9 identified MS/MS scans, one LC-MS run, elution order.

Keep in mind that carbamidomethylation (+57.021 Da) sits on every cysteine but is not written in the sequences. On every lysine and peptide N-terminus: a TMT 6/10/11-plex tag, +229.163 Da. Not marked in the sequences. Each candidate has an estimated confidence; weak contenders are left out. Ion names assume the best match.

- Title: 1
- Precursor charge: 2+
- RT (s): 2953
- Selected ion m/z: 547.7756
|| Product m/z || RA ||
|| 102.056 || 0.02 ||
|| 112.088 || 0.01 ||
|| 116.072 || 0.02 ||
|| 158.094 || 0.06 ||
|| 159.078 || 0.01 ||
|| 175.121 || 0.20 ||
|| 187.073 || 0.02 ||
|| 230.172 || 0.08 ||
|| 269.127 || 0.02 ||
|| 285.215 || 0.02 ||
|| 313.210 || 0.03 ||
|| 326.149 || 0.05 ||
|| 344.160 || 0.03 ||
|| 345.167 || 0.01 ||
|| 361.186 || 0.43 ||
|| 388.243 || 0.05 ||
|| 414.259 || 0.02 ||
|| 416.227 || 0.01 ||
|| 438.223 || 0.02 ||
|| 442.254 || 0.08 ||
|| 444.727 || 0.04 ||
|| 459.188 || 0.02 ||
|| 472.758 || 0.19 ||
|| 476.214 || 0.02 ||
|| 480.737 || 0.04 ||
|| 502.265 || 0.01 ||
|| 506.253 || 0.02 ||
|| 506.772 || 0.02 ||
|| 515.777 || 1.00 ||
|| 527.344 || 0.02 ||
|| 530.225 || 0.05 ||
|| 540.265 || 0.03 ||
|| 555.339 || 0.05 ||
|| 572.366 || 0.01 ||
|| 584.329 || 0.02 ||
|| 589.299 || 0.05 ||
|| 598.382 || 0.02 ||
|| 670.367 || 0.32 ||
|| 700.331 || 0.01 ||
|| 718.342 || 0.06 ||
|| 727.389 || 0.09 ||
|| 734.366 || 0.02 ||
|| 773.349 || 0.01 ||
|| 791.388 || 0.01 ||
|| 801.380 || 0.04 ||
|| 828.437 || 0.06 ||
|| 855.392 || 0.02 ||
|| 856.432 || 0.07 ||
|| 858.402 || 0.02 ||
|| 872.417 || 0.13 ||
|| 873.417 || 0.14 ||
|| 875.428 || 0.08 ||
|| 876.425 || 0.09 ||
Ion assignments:
ion	m/z
y1	175.121
y3	361.186
y4	476.214
y5	589.299
y6	718.342
b2	506.253
b4	734.366
b5	791.388
y1-NH3	158.094
y3-NH3	344.160
y4-NH3	459.188
y6-H2O	700.331
b2-CH4SO	442.254
b3-CH4SO	555.339
b4-CH4SO	670.367
b5-CH4SO	727.389
b6-CH4SO	856.432
p-CH4SO++	515.777
immonium E	102.056
immonium R-NH3	112.088
whole tag	230.172
Candidate peptides: {"M(+15.99)ELDGER": "99%"}
Monoisotopic mass: 1093.5277 Da | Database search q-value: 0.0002 | Species: Desulfitobacterium hafniense | Order not fixed by the main ion series: none

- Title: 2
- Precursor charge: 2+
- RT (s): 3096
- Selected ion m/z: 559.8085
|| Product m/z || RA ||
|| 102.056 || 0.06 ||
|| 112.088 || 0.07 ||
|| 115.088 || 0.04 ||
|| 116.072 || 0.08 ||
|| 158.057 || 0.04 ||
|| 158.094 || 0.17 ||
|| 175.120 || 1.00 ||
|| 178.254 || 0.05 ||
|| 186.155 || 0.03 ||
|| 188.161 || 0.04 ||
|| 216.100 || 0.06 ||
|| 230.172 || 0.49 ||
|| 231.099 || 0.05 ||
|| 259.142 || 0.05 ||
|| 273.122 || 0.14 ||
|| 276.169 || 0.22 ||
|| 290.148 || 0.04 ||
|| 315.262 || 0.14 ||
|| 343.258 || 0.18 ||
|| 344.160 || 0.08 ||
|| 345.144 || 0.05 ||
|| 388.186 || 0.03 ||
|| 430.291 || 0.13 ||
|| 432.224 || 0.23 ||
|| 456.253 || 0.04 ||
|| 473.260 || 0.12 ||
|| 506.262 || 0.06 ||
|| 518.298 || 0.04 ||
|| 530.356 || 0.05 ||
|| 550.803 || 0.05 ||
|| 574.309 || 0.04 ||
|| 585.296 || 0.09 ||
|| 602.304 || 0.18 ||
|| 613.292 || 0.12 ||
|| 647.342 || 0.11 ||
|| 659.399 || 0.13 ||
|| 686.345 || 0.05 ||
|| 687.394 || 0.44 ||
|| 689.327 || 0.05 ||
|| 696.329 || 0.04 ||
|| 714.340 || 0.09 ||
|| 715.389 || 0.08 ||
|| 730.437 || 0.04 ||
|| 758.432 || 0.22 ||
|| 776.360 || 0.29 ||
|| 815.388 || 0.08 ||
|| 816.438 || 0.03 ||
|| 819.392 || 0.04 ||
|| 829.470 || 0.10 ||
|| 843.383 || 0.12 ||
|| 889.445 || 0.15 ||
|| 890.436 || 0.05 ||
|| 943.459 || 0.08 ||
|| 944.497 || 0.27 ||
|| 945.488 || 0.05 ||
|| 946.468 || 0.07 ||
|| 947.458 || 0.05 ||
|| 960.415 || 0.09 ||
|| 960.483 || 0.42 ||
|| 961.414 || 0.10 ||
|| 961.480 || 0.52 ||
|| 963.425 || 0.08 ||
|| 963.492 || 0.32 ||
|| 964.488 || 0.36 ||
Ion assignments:
ion	m/z
y1	175.120
y2	290.148
y4	432.224
y6	689.327
y7	776.360
b1	343.258
b2	430.291
b4	687.394
b5	758.432
b6	829.470
b7	944.497
y1-NH3	158.094
y2-NH3	273.122
y3-NH3	344.160
a1	315.262
a3	530.356
a4	659.399
a5	730.437
p-H2O++	550.803
internal-SQ	216.100
internal-SQE	345.144
immonium E	102.056
immonium R-NH3	112.088
whole tag	230.172
Candidate peptides: {"LSQEAADR": "99%"}
Monoisotopic mass: 1117.5930 Da | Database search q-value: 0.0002 | Species: Desulfitobacterium hafniense | Order not fixed by the main ion series: Q3-E4

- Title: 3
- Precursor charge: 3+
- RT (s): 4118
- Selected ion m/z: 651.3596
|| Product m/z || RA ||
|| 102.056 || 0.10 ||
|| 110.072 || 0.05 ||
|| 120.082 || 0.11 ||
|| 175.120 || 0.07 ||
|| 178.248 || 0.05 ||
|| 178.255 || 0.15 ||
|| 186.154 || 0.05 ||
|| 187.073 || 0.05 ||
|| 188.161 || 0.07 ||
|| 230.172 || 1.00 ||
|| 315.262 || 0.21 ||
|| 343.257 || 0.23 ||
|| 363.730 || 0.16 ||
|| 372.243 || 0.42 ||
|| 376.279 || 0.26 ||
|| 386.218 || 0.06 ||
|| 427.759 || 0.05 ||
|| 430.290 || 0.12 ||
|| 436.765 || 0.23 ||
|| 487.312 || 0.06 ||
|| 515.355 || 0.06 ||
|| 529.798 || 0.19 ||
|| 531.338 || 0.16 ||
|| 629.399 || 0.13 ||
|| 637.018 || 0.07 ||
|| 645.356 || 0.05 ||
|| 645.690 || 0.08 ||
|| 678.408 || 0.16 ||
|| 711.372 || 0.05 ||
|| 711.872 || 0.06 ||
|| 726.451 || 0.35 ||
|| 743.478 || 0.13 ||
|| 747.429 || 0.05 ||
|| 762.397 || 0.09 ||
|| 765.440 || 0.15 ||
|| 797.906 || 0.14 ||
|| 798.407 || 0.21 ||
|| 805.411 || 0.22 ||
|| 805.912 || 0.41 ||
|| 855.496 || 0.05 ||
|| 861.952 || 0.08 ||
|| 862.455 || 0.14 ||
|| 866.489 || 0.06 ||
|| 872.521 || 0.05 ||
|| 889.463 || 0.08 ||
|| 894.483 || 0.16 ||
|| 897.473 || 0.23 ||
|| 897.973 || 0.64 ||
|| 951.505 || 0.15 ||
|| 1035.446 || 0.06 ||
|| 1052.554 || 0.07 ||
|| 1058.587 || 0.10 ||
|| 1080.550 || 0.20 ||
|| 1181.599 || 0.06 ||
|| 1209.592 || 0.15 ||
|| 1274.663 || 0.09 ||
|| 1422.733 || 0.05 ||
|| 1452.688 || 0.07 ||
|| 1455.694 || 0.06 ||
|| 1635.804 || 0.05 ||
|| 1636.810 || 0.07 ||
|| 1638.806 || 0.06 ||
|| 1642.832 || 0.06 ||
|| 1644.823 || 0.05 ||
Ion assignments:
ion	m/z
y1	376.279
y4	743.478
y4++	372.243
y5	872.521
y5++	436.765
y7	1058.587
y7++	529.798
y9	1274.663
y10++	711.372
y12++	805.411
b1	343.257
b2	430.290
b3	531.338
b4	678.408
b5	765.440
b6	894.483
b7	951.505
b8	1080.550
b9	1209.592
y2-NH3	515.355
y3-NH3	629.399
y4-NH3	726.451
y4-NH3++	363.730
y5-NH3	855.496
y5-H2O++	427.759
b5-H2O	747.429
a1	315.262
a6	866.489
a8	1052.554
a9	1181.599
p-H2O+++	645.356
p-NH3+++	645.690
internal-EG	187.073
immonium E	102.056
immonium F	120.082
whole tag	230.172
y10++ isotope	711.872
y12++ isotope	805.912
Candidate peptides: {"ISTFSEGEEPNRK": "99%"}
Monoisotopic mass: 1951.0417 Da | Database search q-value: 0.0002 | Species: Desulfitobacterium hafniense | Order not fixed by the main ion series: P10-R12

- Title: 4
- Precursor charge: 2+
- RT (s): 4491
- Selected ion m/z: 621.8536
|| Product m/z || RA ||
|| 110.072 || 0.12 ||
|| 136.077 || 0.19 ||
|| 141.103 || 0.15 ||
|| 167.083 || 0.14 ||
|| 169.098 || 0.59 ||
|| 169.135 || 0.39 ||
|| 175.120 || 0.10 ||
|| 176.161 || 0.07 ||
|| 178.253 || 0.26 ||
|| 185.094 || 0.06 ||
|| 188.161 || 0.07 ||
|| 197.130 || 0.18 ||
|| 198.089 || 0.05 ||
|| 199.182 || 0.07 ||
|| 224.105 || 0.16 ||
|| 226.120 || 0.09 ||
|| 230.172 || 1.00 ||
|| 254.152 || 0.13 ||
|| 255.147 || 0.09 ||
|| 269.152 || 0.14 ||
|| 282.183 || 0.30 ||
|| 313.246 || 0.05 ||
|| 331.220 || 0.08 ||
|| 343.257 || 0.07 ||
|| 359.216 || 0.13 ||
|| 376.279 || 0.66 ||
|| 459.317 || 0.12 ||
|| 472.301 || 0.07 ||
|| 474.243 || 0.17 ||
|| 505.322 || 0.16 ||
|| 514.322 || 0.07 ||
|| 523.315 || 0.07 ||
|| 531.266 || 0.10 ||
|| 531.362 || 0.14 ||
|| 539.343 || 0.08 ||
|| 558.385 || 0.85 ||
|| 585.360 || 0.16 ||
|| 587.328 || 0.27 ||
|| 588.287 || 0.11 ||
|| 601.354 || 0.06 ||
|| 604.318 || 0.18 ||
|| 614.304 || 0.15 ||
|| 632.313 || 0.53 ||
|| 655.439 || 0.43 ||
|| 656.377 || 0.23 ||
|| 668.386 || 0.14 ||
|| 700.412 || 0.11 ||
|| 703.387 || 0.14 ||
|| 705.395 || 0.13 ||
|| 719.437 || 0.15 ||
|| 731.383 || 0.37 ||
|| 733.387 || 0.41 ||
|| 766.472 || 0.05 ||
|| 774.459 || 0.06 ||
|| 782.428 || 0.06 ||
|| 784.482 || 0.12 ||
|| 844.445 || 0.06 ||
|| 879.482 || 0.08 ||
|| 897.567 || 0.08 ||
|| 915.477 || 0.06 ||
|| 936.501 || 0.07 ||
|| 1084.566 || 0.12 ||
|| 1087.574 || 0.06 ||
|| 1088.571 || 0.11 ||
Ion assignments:
ion	m/z
y1	175.120
y6	656.377
b1	343.257
b2	472.301
b3	587.328
b4	700.412
y2-NH3	255.147
whole tag	230.172
Candidate peptides: {"LEDLPSSPR": "90%"}
Monoisotopic mass: 1241.6819 Da | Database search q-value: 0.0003 | Species: Desulfitobacterium hafniense | Order not fixed by the main ion series: P5-P8

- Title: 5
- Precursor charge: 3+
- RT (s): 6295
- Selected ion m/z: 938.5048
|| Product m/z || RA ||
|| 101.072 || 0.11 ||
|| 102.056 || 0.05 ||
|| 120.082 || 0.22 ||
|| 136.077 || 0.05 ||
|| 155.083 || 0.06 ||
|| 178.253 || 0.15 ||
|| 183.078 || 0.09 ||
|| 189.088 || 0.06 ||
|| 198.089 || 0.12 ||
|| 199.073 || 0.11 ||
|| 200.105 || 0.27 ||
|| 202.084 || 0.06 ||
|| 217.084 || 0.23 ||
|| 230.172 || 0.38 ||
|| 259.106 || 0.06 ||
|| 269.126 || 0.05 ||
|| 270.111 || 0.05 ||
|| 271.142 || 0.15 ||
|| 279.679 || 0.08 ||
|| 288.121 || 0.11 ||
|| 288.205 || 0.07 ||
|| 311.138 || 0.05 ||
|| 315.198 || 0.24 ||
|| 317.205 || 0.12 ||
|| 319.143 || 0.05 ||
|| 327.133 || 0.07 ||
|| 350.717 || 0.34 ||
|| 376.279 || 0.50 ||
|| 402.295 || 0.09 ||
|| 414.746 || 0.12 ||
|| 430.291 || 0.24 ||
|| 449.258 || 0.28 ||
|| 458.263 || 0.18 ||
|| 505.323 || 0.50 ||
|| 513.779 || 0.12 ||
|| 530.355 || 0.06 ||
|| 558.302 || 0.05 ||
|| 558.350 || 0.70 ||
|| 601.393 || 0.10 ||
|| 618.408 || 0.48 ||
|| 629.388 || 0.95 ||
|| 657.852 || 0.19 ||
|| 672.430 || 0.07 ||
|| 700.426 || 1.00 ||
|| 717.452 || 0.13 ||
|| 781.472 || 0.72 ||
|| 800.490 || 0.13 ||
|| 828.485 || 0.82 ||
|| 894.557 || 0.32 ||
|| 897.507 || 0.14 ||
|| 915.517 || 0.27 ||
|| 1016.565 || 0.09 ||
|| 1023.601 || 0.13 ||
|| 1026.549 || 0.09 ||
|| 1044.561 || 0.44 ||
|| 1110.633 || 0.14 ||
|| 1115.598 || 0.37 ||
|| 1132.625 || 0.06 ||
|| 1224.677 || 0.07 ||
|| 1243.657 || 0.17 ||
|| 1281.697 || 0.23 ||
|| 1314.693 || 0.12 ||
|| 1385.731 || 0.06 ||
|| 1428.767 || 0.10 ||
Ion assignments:
ion	m/z
y1	376.279
y2	505.323
y3	618.408
y4	781.472
y5	894.557
y6	1023.601
y7	1110.633
y8	1224.677
y9	1281.697
y10	1428.767
b1	317.205
b2	430.291
b3	558.350
b4	629.388
b5	700.426
b6	828.485
b7	915.517
b8	1044.561
b9	1115.598
b10	1243.657
b11	1314.693
b12	1385.731
b7-H2O	897.507
b8-H2O	1026.549
a2	402.295
a3	530.355
a4	601.393
a5	672.430
a6	800.490
a8	1016.565
internal-SE-CO	189.088
internal-SE-H2O	199.073
internal-QA	200.105
internal-NS	202.084
internal-SE	217.084
internal-GNS	259.106
internal-SEA-H2O	270.111
internal-QAA	271.142
internal-SEA	288.121
internal-FGN	319.143
immonium Q	101.072
immonium E	102.056
immonium F	120.082
immonium Y	136.077
whole tag	230.172
Candidate peptides: {"SIQAAQSEAQAAFGNSEIYLEK": "99%"}
Monoisotopic mass: 2812.4649 Da | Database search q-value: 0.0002 | Species: Desulfitobacterium hafniense | Order not fixed by the main ion series: none

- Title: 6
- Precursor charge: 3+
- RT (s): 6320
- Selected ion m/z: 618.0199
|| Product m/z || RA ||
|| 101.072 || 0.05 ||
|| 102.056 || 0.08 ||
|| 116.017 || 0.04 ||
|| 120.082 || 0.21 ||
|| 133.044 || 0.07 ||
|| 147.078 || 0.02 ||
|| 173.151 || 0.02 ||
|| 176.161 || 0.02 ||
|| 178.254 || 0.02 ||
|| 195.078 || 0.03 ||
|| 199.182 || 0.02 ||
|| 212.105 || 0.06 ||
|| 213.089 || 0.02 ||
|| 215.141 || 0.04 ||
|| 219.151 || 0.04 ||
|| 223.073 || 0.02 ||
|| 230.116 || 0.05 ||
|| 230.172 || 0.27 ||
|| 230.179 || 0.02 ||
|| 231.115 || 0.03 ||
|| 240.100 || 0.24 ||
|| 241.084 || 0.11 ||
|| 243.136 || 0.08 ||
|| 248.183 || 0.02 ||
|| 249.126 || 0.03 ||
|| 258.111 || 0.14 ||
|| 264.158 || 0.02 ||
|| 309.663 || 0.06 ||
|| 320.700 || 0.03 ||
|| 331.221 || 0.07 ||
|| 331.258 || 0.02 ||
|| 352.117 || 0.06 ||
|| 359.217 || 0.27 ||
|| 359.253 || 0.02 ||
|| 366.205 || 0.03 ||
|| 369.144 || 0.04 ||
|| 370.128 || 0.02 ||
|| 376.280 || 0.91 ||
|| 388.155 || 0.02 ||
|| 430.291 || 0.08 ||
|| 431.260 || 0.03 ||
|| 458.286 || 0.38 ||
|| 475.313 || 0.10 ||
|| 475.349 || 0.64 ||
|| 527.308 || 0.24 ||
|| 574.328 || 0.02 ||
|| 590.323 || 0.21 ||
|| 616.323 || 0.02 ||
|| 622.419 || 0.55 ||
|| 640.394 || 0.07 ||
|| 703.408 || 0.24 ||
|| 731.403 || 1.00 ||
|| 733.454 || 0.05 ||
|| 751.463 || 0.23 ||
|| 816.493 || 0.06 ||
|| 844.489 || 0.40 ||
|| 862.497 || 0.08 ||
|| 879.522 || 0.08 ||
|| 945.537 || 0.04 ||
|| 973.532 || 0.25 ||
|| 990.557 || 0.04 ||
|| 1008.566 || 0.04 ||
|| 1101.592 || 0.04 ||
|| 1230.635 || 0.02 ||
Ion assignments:
ion	m/z
y1	376.280
y2	475.349
y3	622.419
y4	751.463
y5	879.522
y6	1008.566
b1	359.217
b2	458.286
b4	731.403
b5	844.489
b6	973.532
b7	1101.592
b8	1230.635
y1-NH3	359.253
y4-H2O	733.454
y5-NH3	862.497
y5-H2O++	431.260
y6-H2O	990.557
a1	331.221
a2	430.291
a3	590.323
a4	703.408
a5	816.493
a6	945.537
internal-LE-CO	215.141
internal-EQ-CO	230.116
internal-EQ-H2O	240.100
internal-LE	243.136
internal-EQ	258.111
immonium Q	101.072
immonium E	102.056
immonium F	120.082
immonium C(cam)	133.044
whole tag	230.172
Candidate peptides: {"EVCLLEQEFVK": "99%"}
Monoisotopic mass: 1851.0218 Da | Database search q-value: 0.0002 | Species: Desulfitobacterium hafniense | Order not fixed by the main ion series: C3-L4

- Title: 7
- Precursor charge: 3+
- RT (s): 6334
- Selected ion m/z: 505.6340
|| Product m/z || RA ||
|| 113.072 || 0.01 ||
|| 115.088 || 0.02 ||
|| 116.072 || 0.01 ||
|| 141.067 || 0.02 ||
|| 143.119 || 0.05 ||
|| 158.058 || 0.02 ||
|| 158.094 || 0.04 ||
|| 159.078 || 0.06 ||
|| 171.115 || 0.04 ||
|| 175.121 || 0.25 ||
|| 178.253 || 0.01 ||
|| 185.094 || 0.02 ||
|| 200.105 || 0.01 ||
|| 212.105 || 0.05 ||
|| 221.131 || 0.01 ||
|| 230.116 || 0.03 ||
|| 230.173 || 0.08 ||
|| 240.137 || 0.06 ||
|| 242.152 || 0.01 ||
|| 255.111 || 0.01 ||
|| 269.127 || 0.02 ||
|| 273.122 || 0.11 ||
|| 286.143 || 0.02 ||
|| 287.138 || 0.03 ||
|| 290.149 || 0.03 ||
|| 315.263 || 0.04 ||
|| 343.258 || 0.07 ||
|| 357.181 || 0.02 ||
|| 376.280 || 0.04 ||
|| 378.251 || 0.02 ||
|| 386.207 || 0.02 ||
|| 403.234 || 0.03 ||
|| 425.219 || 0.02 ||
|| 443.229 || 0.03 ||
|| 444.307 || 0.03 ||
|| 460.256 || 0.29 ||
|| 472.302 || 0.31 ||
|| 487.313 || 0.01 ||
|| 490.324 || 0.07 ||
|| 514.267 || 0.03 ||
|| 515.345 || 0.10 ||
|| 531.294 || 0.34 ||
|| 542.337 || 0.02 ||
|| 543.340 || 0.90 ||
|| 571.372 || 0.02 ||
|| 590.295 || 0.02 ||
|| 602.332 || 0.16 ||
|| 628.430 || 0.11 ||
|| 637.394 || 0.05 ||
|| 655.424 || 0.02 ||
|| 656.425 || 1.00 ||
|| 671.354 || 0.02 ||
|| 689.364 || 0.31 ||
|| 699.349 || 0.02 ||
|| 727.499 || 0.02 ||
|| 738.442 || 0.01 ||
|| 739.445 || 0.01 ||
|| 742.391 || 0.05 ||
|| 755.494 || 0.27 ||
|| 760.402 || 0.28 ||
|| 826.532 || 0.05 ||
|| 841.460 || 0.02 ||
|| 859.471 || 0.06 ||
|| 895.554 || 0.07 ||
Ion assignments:
ion	m/z
y1	175.121
y2	290.149
y3	403.234
y4	460.256
y5	531.294
y6	602.332
y7	689.364
y8	760.402
y9	859.471
b1	343.258
b2	472.302
b3	543.340
b4	656.425
b5	755.494
b6	826.532
y1-NH3	158.094
y2-NH3	273.122
y3-NH3	386.207
y4-NH3	443.229
y5-NH3	514.267
y7-H2O	671.354
y8-H2O	742.391
y9-H2O	841.460
b7-H2O	895.554
a1	315.263
a2	444.307
a3	515.345
a4	628.430
a5	727.499
internal-AS-H2O	141.067
internal-VA-CO	143.119
internal-AS	159.078
internal-VA	171.115
internal-AAG	200.105
internal-ASA-H2O	212.105
internal-ASA	230.116
internal-AGI	242.152
internal-GID	286.143
internal-SAAG	287.138
internal-AGID	357.181
whole tag	230.173
Candidate peptides: {"IEAIVASAAGIDR": "99%"}
Monoisotopic mass: 1513.8667 Da | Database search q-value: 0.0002 | Species: Desulfitobacterium hafniense | Order not fixed by the main ion series: none

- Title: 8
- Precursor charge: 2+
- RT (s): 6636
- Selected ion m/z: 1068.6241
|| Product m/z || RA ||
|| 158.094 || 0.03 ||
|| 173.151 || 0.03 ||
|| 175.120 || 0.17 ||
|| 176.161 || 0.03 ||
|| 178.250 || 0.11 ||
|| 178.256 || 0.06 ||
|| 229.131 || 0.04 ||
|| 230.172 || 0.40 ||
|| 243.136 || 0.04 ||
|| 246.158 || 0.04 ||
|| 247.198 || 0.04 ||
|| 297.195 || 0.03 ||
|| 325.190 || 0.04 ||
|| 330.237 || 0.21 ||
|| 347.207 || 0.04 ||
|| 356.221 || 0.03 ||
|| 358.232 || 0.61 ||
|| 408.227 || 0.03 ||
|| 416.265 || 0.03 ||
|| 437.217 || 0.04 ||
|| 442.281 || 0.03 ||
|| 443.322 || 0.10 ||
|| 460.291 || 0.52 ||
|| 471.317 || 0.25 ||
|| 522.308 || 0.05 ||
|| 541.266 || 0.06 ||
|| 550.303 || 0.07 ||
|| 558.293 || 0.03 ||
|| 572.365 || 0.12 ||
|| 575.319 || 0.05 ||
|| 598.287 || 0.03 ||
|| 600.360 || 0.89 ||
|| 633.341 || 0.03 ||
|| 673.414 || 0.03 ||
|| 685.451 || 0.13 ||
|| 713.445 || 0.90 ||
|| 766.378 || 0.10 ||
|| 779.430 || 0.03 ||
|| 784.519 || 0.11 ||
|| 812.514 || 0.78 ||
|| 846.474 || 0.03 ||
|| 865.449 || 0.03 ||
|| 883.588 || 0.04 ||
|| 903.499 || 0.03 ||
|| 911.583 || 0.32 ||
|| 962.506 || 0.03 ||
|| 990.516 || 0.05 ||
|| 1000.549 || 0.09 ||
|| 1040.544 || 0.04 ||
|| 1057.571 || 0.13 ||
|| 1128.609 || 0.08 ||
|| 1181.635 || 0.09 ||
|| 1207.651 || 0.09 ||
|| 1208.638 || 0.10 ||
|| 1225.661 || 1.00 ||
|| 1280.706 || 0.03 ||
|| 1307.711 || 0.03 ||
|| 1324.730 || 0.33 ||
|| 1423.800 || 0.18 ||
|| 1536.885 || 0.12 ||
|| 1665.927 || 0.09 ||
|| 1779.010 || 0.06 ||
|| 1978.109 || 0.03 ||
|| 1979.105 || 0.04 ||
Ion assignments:
ion	m/z
y1	175.120
y2	246.158
y3	347.207
y4	460.291
y5	575.319
y8	846.474
y9	903.499
y10	1000.549
y11	1057.571
y12	1128.609
y13	1225.661
y14	1324.730
y15	1423.800
y16	1536.885
y17	1665.927
y18	1779.010
b1	358.232
b2	471.317
b3	600.360
b4	713.445
b5	812.514
b6	911.583
y1-NH3	158.094
y2-NH3	229.131
y4-H2O	442.281
y5-NH3	558.293
y11-NH3	1040.544
y13-H2O	1207.651
y13-NH3	1208.638
y14-NH3	1307.711
a1	330.237
a2	443.322
a3	572.365
a4	685.451
a5	784.519
a6	883.588
internal-IE	243.136
internal-VPAG	325.190
internal-IEL	356.221
internal-PAGPGG	437.217
internal-PGGLTD	541.266
whole tag	230.172
Candidate peptides: {"QIELVVPAGPGGLTDLTAR": "99%"}
Monoisotopic mass: 2135.2153 Da | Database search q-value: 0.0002 | Species: Desulfitobacterium hafniense | Order not fixed by the main ion series: G12-T14

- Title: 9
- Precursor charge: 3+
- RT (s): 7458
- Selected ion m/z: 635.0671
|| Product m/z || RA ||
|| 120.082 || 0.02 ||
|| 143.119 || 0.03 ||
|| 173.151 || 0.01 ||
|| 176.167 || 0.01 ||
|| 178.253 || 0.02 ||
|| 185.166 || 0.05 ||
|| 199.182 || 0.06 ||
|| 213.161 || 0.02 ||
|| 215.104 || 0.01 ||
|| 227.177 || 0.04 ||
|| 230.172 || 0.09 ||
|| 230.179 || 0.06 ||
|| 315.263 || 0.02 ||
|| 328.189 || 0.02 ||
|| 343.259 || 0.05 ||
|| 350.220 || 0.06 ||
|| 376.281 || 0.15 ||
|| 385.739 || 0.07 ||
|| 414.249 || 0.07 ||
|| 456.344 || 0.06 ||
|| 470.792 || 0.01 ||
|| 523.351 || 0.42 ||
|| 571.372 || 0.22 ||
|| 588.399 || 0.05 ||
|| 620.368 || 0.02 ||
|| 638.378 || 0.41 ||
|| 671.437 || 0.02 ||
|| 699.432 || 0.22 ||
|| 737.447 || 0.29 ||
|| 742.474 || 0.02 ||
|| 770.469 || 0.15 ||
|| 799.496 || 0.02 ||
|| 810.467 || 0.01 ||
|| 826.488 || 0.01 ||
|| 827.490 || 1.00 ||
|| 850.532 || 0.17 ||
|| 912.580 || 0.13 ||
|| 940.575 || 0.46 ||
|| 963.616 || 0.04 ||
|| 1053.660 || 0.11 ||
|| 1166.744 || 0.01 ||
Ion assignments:
ion	m/z
y1	376.281
y2	523.351
y3	638.378
y4	737.447
y5	850.532
y6	963.616
b1	343.259
b2	456.344
b3	571.372
b4	699.432
b5	770.469
b6	827.490
b7	940.575
b8	1053.660
b9	1166.744
y3-H2O	620.368
b6-NH3	810.467
a1	315.263
a4	671.437
a5	742.474
a6	799.496
a7	912.580
internal-LV-CO	185.166
internal-II-CO	199.182
internal-LV	213.161
internal-VD	215.104
internal-II	227.177
internal-LVD	328.189
immonium F	120.082
whole tag	230.172
Candidate peptides: {"ILDQAGIILVDFK": "99%"}
Monoisotopic mass: 1902.1596 Da | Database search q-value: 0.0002 | Species: Desulfitobacterium hafniense | Order not fixed by the main ion series: none

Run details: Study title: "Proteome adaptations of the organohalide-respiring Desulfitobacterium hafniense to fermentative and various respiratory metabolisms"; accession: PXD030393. Species of origin: Desulfitobacterium hafniense DCB-2. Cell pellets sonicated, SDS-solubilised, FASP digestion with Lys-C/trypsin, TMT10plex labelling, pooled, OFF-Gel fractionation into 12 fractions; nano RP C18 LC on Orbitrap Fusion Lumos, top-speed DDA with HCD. The sample was digested using trypsin. Tandem mass spectra were obtained on Orbitrap Fusion Lumos by means of HCD fragmentation.